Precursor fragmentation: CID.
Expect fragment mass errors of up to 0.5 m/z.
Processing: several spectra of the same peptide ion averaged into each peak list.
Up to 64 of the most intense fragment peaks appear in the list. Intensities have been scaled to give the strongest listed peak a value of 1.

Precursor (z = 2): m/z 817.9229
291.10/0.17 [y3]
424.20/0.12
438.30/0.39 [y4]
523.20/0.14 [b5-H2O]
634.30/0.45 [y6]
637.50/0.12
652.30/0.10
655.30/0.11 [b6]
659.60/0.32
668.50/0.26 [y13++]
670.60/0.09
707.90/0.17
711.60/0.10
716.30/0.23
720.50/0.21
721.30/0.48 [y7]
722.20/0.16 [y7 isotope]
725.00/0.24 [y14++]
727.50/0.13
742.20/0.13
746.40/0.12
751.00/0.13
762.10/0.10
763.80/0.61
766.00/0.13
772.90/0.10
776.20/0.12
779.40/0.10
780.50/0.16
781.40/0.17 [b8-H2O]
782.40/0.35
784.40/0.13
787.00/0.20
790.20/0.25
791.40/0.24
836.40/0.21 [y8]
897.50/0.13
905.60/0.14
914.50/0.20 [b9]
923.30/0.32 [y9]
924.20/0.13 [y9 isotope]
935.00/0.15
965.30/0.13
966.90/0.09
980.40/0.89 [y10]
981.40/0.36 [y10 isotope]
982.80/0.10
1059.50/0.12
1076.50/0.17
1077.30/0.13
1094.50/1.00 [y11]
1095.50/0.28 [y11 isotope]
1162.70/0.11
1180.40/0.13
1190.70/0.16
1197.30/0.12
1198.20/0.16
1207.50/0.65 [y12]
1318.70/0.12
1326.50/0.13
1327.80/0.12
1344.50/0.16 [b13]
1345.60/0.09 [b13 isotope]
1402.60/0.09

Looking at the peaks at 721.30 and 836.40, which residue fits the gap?
Observed 115.10, residue mass 115.03, matched to aspartate (D).

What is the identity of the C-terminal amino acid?
K, that is, lysine.

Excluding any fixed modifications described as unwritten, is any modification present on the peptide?
Nope.

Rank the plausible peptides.
VSIQLNGSDSPVFGSK - 99%